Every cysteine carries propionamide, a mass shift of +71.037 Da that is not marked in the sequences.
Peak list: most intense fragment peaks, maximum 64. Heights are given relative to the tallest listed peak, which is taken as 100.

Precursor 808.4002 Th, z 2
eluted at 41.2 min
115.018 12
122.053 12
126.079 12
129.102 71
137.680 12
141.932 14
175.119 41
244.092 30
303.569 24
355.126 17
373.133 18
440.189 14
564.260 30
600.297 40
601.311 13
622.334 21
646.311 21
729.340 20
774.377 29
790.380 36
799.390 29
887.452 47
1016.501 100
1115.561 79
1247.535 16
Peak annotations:
175.119: y(1) +R
646.311: y(5)
774.377: y(6) +Q
887.452: y(7) +L
1016.501: y(8) +E
1115.561: y(9) +V
622.334: y(10) 2+ +K
244.092: b(2) +[+27.9949]-TN
373.133: b(3) +E
600.297: b(5) +KV
729.340: b(6) +E
355.126: b(3)-H2O
799.390: parent-H2O 2+
Proposed peptide: [+27.9949]-TNEKVELQELNDR (85%); or something unlisted (15%)
Explained intensity: 65%; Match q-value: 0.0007; Order not shown by the fragments: T1-N2, E9-D12

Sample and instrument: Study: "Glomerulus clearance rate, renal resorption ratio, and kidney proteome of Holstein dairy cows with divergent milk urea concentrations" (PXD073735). The analysed material came from Bos taurus. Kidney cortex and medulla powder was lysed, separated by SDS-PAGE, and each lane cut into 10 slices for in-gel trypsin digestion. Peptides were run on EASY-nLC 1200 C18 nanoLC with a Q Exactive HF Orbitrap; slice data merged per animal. The sample: strain: German Holstein; material: kidney cortex and medulla; medium: total mixed ration, 15% crude protein. enzyme=trypsin. The instrument used was Q Exactive HF.